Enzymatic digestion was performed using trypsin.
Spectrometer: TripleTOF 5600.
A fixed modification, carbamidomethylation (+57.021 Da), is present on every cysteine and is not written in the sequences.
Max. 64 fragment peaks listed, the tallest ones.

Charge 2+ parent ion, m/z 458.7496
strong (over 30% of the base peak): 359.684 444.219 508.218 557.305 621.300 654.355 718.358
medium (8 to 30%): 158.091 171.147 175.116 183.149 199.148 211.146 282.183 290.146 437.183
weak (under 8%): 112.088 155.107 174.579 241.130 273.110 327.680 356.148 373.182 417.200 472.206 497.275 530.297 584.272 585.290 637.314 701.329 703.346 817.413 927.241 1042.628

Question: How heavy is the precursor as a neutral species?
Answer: 915.485 Da, which is the difference m/z − 1.00728 multiplied by 2.

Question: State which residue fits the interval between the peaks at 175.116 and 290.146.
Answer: Difference 115.030, in line with aspartate (D) (residue mass 115.027).

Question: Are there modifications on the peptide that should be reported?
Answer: Yes, this peptide has oxidation on M6.

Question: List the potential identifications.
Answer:
* VVPLAM[Oxidation]DR (confidence 99%)

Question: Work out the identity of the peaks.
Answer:
Imm-R-NH3	112.088
y1-NH3	158.091
a2	171.147
y1	175.116
internal PL-CO	183.149
b2	199.148
internal PL	211.146
internal PLA	282.183
y2	290.146
y6-CH4SO(2+)	327.680
y6(2+)	359.684
y3-CH4SO	373.182
y3	437.183
y4-CH4SO	444.219
y4	508.218
y5-CH4SO	557.305
y5	621.300
y6-CH4SO	654.355
y6-NH3	701.329
y6	718.358
y7	817.413

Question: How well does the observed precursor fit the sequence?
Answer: The theoretical m/z is 458.7497, which gives an error of -0.2 ppm.

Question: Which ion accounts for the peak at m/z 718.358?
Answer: The ion y6 gives the peak at m/z 718.358; it corresponds to the last 6 residues (PLAMDR), charge 1+.

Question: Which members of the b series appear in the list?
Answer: b2.

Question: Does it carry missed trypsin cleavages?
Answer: Missed cleavages: none.